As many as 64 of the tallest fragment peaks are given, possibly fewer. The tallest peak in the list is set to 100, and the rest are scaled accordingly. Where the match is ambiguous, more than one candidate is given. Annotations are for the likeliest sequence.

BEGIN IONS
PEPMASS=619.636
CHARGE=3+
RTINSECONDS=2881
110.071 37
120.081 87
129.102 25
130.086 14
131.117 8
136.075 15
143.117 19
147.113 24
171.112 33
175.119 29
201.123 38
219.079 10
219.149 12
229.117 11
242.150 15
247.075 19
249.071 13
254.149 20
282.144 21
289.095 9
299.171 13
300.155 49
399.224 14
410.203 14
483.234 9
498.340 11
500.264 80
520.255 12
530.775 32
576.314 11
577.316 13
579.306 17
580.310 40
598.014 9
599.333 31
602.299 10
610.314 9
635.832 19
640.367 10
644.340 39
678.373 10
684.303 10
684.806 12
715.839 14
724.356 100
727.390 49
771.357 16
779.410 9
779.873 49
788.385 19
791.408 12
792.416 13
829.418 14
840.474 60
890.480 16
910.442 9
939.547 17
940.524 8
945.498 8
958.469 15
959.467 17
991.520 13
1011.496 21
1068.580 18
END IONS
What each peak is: {"110.071": "immonium H", "120.081": "immonium F", "175.119": "y1", "254.149": "a3", "282.144": "b3", "299.171": "int GLQ", "410.203": "b4", "530.775": "y8++", "580.310": "y9++", "635.832": "y10-NH3++", "644.340": "y10++", "715.839": "y11-NH3++", "724.356": "y11++", "779.873": "y12-NH3++", "788.385": "y12++"}
Proposed peptide: [Gln->pyro-Glu]-QGLQC[Carbamidomethyl]QVC[Carbamidomethyl]SFVVHRR
Conf.: very likely, 90%
Also possible: none found
Chemical formula: C78H125N27O22S2
Monoisotopic mass: 1855.8934 Da
Explained intensity: 37%
Observed mass: 1855.886 Da
Apparently also in the isolation window: VAEVLQVPPMR (2+, m/z 619.85): b2 171.112, b3 300.155, b4 399.224, y4 500.264, y5 599.333, b6 640.367, y6 727.390, y7 840.474, y8 939.547, y9 1068.580

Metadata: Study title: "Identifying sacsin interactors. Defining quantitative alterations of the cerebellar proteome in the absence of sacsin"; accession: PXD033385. Organisms in this study: Homo sapiens and Mus musculus. Mouse cerebellum lysed in 8 M urea, in-solution trypsin digestion, label-free nLC-ESI-MS/MS on Orbitrap Exploris 480; sacsin immunoprecipitation eluates from differentiated SH-SY5Y cells analysed on Q Exactive HF. The proteins had been digested by trypsin. Dissociation method: HCD.